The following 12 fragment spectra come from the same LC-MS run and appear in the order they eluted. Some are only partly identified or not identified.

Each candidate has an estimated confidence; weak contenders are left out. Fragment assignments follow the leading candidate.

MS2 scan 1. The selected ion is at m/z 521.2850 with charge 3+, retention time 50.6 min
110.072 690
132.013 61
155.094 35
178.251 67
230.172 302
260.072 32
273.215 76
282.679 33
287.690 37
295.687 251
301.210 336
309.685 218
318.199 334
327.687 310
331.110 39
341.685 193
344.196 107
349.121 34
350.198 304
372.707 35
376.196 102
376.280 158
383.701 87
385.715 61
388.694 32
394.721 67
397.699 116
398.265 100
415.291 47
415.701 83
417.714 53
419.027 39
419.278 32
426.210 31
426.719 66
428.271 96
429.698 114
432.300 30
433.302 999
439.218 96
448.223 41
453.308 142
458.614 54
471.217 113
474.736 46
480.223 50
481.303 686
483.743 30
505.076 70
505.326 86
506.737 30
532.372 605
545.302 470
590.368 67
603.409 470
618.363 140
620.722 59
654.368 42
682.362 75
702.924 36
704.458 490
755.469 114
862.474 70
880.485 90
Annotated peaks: imm. H = 110.072, intact tag = 230.172, a(1) = 273.215, b(1) = 301.210, y(1) = 376.280, b(2) = 398.265, y(2)-H2O = 415.291, b(5)^2 = 429.698, y(2) = 433.302, b(6)-H2O^2 = 471.217, b(6)^2 = 480.223, b(3)-CH4SO = 481.303, b(7)-H2O^2 = 506.737, y(3) = 532.372, b(3) = 545.302, y(4) = 603.409, y(5) = 704.458
Potential peptides:
1. (tmt)-APM(ox)H(ox)C(cam)TAVGK(tmt) (prob. 0.30)
2. other (prob. 0.70)

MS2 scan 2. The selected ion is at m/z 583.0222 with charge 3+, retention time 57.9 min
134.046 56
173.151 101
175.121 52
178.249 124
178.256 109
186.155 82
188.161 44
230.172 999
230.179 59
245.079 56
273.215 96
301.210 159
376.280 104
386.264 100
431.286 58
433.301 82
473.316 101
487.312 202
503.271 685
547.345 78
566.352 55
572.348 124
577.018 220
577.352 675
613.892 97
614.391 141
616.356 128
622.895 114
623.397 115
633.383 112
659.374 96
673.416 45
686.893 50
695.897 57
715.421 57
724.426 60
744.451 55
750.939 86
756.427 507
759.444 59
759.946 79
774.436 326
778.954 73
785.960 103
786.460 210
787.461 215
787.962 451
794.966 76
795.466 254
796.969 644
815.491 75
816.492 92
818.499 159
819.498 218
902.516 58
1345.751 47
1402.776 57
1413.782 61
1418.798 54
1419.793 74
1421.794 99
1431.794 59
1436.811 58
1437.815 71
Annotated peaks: intact tag = 230.172, a(1) = 273.215, b(1) = 301.210, y(1) = 376.280, y(2) = 433.301, b(5)^2 = 487.312, b(3) = 503.271, y(3) = 547.345, y(6)^2 = 566.352, p-H2O^3 = 577.018, b(4) = 616.356, y(7)^2 = 622.895, y(7)^2 iso1 = 623.397, internal SDIK(tmt) = 673.416, y(5) = 774.436
Potential peptides:
1. (tmt)-ASDIK(tmt)P(ox)NNGK(tmt) (prob. 0.70)
2. other (prob. 0.30)

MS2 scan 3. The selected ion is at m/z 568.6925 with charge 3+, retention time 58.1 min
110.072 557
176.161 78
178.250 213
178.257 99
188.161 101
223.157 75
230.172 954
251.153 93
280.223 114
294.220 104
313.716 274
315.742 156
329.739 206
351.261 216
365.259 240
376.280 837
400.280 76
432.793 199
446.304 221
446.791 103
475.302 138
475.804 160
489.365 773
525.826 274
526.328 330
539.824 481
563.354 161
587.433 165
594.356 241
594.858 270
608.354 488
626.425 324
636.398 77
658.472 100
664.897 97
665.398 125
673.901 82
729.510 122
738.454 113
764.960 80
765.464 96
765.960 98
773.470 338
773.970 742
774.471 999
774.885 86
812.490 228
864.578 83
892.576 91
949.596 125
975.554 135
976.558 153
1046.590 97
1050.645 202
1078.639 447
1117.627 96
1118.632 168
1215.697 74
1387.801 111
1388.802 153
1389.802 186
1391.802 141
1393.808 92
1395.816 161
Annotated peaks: imm. H = 110.072, internal HL-CO = 223.157, intact tag = 230.172, internal HL = 251.153, b(1)^2 = 294.220, y(3)^2 = 313.716, b(2)^2 = 329.739, b(3)^2 = 365.259, y(1) = 376.280, b(4)^2 = 446.791, b(5)^2 = 475.302, b(5)^2 iso1 = 475.804, y(2) = 489.365, b(6)^2 = 539.824, b(1) = 587.433, b(7)^2 = 608.354, y(3) = 626.425, b(2) = 658.472, b(8)^2 = 664.897, b(8)^2 iso1 = 665.398, b(3) = 729.510, y(5) = 812.490, a(4) = 864.578, b(4) = 892.576, b(5) = 949.596, y(6) = 975.554, y(6) iso1 = 976.558, y(7) = 1046.590, a(6) = 1050.645, b(6) = 1078.639, y(8) = 1117.627, b(7) = 1215.697
Potential peptides:
1. (tmt)-K(tmt)AAYGEHLK(tmt) (prob. 0.99)
Modified residues: a TMT 6/10/11-plex tag on the N-terminus, a TMT 6/10/11-plex tag on K1 and a TMT 6/10/11-plex tag on K9
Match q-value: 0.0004

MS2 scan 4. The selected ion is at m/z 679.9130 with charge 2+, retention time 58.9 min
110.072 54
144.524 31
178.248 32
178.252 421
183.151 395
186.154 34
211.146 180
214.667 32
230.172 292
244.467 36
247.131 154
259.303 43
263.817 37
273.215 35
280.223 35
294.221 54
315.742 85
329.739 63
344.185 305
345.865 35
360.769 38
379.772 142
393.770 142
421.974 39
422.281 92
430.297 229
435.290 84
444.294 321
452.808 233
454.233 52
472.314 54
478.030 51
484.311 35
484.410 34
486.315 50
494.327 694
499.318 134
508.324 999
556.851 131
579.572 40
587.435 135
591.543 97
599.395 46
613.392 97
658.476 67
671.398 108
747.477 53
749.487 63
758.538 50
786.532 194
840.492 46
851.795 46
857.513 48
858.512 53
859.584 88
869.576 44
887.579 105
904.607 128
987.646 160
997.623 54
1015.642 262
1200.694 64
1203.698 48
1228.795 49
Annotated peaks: internal PL-CO = 183.151, internal PL = 211.146, intact tag = 230.172, y(2) = 247.131, y(3) = 344.185, b(4)-H2O^2 = 435.290, b(4)^2 = 444.294, y(4)-H2O = 454.233, b(5)-H2O^2 = 499.318, b(5)^2 = 508.324, b(6)^2 = 556.851, b(1) = 587.435, b(7)^2 = 613.392, b(2) = 658.476, p-NH3^2 = 671.398, a(3) = 758.538, b(3) = 786.532, a(4) = 859.584, b(4)-H2O = 869.576, b(4) = 887.579, a(5) = 987.646, b(5)-H2O = 997.623, b(5) = 1015.642
Potential peptides:
1. (tmt)-K(tmt)AQTQPLD (prob. 0.99)
Modified residues: a TMT 6/10/11-plex tag on the N-terminus and a TMT 6/10/11-plex tag on K1
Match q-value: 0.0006

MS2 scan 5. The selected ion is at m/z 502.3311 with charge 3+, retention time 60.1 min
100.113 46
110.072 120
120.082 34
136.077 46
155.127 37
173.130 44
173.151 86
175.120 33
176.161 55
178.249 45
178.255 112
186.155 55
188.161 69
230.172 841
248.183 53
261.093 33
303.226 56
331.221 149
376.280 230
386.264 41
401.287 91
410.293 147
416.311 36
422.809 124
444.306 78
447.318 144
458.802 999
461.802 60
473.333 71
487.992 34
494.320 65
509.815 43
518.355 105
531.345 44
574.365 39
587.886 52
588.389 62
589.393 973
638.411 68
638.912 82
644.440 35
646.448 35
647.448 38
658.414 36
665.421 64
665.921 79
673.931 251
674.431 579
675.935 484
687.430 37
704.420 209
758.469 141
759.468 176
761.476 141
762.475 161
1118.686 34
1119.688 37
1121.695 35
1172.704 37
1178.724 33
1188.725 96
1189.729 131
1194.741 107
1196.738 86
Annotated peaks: intact tag = 230.172, a(1) = 303.226, b(1) = 331.221, y(1) = 376.280, b(3)^2 = 401.287, a(2) = 416.311, b(2) = 444.306, y(2) = 447.318, b(4)^2 = 458.802, b(5)^2 = 494.320, y(3) = 518.355, y(6)^2 = 531.345, y(7)^2 = 587.886, y(7)^2 iso1 = 588.389, y(4) = 589.393, y(5) = 704.420
Potential peptides:
1. (tmt)-TIK(tmt)N(deam)AAAK(tmt) (prob. 0.99)
Modified residues: a TMT 6/10/11-plex tag on the N-terminus, a TMT 6/10/11-plex tag on K3, deamidation on N4 and a TMT 6/10/11-plex tag on K8
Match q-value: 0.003

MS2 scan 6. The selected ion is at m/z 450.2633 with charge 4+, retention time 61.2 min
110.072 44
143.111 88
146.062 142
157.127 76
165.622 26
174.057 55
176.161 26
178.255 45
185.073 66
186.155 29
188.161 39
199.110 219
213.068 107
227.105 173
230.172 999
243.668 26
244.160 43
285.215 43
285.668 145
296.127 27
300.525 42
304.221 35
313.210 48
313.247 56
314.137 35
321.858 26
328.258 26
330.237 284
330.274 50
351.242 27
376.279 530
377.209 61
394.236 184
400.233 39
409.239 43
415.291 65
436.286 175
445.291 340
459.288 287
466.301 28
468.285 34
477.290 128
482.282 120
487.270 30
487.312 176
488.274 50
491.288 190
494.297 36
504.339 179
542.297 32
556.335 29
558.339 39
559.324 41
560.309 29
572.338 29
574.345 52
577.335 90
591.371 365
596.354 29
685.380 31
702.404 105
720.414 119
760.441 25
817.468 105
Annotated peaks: intact tag = 230.172, y(2)-NH3^2 = 244.160, internal PES-H2O = 296.127, internal PES = 314.137, y(1) = 376.279, b(1) = 377.209, y(5)-H2O^2 = 400.233, y(5)^2 = 409.239, b(4)-H2O^2 = 482.282, y(2)-NH3 = 487.312, b(4)^2 = 491.288, y(2) = 504.339, b(3)-CH4SO = 560.309, y(3)-NH3 = 574.345, y(3) = 591.371, y(4)-H2O = 702.404, y(4) = 720.414, y(5) = 817.468
Potential peptides:
1. (tmt)-M(ox)W(kyn)GK(tmt)PESQK(tmt) (prob. 0.90)
Modified residues: a TMT 6/10/11-plex tag on the N-terminus, oxidation on M1, oxidation to kynurenine on W2, a TMT 6/10/11-plex tag on K4 and a TMT 6/10/11-plex tag on K9
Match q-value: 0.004

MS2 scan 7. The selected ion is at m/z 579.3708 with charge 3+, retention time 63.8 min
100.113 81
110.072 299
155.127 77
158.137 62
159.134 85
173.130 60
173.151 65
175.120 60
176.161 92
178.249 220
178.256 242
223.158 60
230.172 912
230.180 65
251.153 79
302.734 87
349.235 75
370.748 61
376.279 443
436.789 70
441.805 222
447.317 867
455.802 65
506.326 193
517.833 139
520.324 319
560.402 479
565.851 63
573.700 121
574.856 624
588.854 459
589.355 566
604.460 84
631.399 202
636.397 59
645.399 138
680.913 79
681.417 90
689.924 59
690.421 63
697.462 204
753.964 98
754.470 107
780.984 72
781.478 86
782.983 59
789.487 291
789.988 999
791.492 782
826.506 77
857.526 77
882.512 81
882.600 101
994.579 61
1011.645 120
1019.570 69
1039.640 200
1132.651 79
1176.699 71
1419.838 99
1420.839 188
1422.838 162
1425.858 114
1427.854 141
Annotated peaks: imm. H = 110.072, intact tag = 230.172, y(4)^2 = 349.235, b(2)^2 = 370.748, y(1) = 376.279, y(2) = 447.317, b(4)^2 = 455.802, b(5)^2 = 520.324, y(3) = 560.402, p-NH3^3 = 573.700, b(6)^2 = 588.854, b(6)^2 iso1 = 589.355, b(7)-H2O^2 = 636.397, b(7)^2 = 645.399, b(8)^2 = 680.913, b(8)^2 iso1 = 681.417, y(4) = 697.462, y(5) = 826.506, a(5) = 1011.645, b(5) = 1039.640, y(8)-NH3 = 1132.651, b(6) = 1176.699
Potential peptides:
1. (tmt)-K(tmt)H(ox)GLEHLAK(tmt) (prob. 0.90)
Modified residues: a TMT 6/10/11-plex tag on the N-terminus, a TMT 6/10/11-plex tag on K1, oxidation on H2 and a TMT 6/10/11-plex tag on K9
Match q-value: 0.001

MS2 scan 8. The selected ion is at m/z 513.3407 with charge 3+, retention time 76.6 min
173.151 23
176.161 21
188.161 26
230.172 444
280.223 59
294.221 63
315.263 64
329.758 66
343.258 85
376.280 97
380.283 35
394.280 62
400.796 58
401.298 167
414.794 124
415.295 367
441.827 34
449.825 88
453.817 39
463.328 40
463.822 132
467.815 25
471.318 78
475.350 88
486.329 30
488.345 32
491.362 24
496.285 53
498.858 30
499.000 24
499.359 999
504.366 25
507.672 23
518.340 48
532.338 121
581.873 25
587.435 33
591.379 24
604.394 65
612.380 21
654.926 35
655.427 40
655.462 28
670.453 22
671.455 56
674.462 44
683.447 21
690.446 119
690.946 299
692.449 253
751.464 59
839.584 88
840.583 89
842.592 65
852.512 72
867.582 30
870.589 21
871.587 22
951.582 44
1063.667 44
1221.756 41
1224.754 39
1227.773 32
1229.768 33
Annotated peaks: intact tag = 230.172, b(1)^2 = 294.221, y(1) = 376.280, b(3)^2 = 394.280, b(4)^2 = 467.815, y(2) = 475.350, b(5)^2 = 532.338, b(6)^2 = 581.873, b(1) = 587.435, y(3) = 604.394, y(4) = 751.464, y(5) = 852.512, y(6) = 951.582, b(5) = 1063.667
Potential peptides:
1. (tmt)-K(tmt)VTFEVK(tmt) (prob. 0.90)
Modified residues: a TMT 6/10/11-plex tag on the N-terminus, a TMT 6/10/11-plex tag on K1 and a TMT 6/10/11-plex tag on K7
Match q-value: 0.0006

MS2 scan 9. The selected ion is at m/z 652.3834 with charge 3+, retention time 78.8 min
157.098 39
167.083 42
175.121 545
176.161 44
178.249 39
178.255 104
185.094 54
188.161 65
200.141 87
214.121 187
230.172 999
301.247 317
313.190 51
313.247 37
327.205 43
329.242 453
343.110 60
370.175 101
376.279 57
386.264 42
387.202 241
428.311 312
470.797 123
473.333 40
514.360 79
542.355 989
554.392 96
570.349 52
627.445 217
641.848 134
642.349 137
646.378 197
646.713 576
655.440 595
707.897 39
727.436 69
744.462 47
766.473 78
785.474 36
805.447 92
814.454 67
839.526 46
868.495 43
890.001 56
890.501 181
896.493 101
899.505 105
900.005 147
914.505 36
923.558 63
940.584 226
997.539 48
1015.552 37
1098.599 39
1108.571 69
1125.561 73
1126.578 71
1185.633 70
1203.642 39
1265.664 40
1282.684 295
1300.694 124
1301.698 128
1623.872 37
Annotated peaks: y(1) = 175.121, internal VN = 214.121, intact tag = 230.172, a(1) = 301.247, internal VNL = 327.205, b(1) = 329.242, y(3)-NH3 = 370.175, y(3) = 387.202, b(2) = 428.311, y(6)^2 = 470.797, a(3) = 514.360, b(3) = 542.355, internal PVK(tmt) = 554.392, internal K(tmt)PD = 570.349, a(4) = 627.445, y(9)-H2O^2 = 641.848, y(9)-H2O^2 iso1 = 642.349, p-H2O^3 = 646.378, p-NH3^3 = 646.713, b(4) = 655.440, y(4)-NH3 = 727.436, y(4) = 744.462, internal PVK(tmt)PD = 766.473, internal P(ox)SC(cam)PVK(tmt) = 914.505, y(6)-NH3 = 923.558, y(6) = 940.584, b(7)-H2O = 997.539, b(7) = 1015.552, y(9)-H2O = 1282.684, y(9) = 1300.694, y(9) iso1 = 1301.698
Potential peptides:
1. (tmt)-VVNLP(ox)SC(cam)PVK(tmt)PDR (prob. 0.40)
2. other (prob. 0.60)

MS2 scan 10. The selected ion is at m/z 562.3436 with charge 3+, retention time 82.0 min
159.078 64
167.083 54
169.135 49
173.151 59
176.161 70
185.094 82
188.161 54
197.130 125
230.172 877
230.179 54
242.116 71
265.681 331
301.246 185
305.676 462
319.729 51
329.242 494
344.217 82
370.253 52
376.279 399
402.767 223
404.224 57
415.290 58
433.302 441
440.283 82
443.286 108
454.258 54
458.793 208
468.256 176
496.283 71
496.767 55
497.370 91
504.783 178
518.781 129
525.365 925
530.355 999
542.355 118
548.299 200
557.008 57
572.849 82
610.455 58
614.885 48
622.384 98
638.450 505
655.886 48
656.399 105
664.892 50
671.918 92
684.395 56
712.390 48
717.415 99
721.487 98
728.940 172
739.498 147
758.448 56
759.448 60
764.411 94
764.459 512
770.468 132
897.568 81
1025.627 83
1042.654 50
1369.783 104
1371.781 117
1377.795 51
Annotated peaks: -
Potential peptides: not identified

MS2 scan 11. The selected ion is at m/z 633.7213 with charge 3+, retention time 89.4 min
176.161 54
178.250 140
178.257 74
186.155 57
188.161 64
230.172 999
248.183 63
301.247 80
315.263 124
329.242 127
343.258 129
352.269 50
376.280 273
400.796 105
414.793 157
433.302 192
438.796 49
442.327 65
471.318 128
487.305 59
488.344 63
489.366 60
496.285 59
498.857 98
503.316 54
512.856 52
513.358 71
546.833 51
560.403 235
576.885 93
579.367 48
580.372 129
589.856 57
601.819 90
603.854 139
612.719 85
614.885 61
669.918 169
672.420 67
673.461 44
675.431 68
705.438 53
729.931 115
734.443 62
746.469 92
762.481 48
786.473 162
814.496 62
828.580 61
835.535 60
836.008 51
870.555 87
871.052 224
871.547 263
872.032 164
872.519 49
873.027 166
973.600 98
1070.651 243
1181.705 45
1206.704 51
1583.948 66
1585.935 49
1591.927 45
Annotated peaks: intact tag = 230.172, y(1) = 376.280, y(2) = 433.302, b(3)^2 = 438.796, b(4)^2 = 503.316, b(5)^2 = 546.833, y(3) = 580.372, b(6)^2 = 603.854, b(6) = 1206.704
Potential peptides:
1. (tmt)-K(tmt)VW(kyn)ESNIFGK(tmt) (prob. 0.40)
2. other (prob. 0.60)

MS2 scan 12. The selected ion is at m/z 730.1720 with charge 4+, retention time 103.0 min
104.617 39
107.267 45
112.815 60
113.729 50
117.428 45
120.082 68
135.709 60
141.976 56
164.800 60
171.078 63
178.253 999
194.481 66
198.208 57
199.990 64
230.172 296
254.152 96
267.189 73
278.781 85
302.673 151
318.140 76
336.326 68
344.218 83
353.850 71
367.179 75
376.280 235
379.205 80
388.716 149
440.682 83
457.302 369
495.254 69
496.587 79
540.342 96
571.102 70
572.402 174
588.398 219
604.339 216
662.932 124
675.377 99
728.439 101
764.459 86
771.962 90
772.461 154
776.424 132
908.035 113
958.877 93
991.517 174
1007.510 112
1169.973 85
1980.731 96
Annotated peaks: imm. F = 120.082, intact tag = 230.172, b(1) = 344.218, y(1) = 376.280, b(2) = 457.302, b(3)-CH4SO = 540.342, y(3) = 588.398, b(3) = 604.339, b(4) = 675.377, y(8)^2 = 728.439, y(9)^2 = 771.962, y(9)^2 iso1 = 772.461, b(5) = 776.424, b(7) = 991.517
Potential peptides:
1. (tmt)-NLM(ox)ATSQIGTLSDFTFK(tmt)P(ox)VK(tmt) (prob. 0.45)
2. other (prob. 0.55)

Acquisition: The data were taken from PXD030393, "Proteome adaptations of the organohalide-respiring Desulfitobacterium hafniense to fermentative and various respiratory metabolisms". The biological source of the sample is Desulfitobacterium hafniense DCB-2. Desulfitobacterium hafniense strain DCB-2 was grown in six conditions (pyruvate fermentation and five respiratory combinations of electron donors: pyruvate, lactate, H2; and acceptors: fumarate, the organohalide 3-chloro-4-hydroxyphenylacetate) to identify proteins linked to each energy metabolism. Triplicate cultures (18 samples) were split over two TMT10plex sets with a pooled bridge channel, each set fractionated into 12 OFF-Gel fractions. Conditions of this sample: strain: DCB-2; material: cells; extract: OFF-Gel peptide fraction; fraction: 11. The peptides come from proteins digested with trypsin. How were the spectra acquired? On Orbitrap Fusion Lumos, using HCD.